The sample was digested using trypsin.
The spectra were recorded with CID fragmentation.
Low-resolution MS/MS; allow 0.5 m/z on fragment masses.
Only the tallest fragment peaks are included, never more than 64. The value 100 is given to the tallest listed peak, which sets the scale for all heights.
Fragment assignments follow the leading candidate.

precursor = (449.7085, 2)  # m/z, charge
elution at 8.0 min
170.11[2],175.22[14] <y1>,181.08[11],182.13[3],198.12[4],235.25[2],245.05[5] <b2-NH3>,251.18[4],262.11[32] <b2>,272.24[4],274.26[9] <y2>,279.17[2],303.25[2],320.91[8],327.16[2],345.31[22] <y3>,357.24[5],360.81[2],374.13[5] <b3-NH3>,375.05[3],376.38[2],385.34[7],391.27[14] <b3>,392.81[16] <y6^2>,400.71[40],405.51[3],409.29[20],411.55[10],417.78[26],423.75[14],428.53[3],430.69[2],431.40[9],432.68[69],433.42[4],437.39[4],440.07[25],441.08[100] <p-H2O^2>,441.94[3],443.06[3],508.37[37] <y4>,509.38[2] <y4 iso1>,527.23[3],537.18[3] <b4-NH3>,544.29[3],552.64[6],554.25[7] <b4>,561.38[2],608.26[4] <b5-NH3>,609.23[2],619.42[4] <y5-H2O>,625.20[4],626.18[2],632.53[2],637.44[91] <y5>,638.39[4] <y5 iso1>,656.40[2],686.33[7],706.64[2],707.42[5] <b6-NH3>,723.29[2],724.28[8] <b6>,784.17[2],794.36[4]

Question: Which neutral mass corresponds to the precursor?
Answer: Applying (m/z − 1.00728) × 2 yields 897.402 Da.

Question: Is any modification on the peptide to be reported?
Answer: Yes, namely oxidation on M2.

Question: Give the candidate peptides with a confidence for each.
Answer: NM(ox)EYAVR (confident, 99%)

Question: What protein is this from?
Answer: alanine transaminase (CGI_10016485, K1QAF3), residues 28 to 34 (other genes whose proteins hold it: 1).

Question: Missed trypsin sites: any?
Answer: None present.

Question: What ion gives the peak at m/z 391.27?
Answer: The m/z 391.27 peak is b3, meaning the first 3 residues (NME), charge 1+.

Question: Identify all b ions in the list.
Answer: b2, b3, b4 and b6.